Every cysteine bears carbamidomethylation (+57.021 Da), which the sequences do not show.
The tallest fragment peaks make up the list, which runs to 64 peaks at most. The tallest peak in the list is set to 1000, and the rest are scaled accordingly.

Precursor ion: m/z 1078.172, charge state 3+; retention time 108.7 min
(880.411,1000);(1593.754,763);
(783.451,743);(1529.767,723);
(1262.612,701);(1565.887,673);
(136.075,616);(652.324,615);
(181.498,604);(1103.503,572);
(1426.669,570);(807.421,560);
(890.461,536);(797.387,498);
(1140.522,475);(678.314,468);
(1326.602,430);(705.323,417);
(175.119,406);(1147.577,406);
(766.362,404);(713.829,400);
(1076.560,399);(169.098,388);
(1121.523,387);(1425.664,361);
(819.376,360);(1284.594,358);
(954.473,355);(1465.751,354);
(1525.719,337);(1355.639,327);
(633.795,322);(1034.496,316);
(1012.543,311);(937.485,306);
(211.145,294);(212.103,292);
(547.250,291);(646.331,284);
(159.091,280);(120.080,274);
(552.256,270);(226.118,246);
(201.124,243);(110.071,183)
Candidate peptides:
1. LAHCAVNNPGSYAAVNPAVDAWM(ox)AGM(ox)MLLR, possible
2. LAHCAVNNPGSYAAVNPAVDAWM(ox)AGMM(ox)LLR, possible
The fragments leave the site open.
Measured neutral mass: 3231.494 Da
Identified fragments for the first candidate: 110.071 -> imm. H, 136.075 -> imm. Y, 159.091 -> imm. W, 169.098 -> int. PA, 175.119 -> y1+, 212.103 -> int. NP, 547.250 -> int. PGSYAA, 552.256 -> b11-H2O++, 633.795 -> b12-H2O++, 652.324 -> b6+, 678.314 -> b13++, 705.323 -> b14-NH3++, 713.829 -> b14++, 766.362 -> b7+, 797.387 -> y14++, 807.421 -> y7+, 880.411 -> b8+, 890.461 -> y8-CH4SO+, 954.473 -> y8+, 1034.496 -> b10+, 1103.503 -> b11-H2O+, 1121.523 -> b11+, 1140.522 -> y9+, 1147.577 -> y10-CH4SO+, 1284.594 -> b12+, 1326.602 -> y11+, 1355.639 -> b13+, 1425.664 -> y12+, 1426.669 -> b14+, 1525.719 -> b15+, 1529.767 -> y14-CH4SO+, 1593.754 -> y14+

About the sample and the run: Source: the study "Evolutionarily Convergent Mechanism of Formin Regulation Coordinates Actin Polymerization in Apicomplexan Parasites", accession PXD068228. Sample organism: Toxoplasma gondii ME49. Sample conditions: strain: ME49; extract: in-gel tryptic digest. Proteolytic enzyme: trypsin. The mass spectrometer was Orbitrap Eclipse.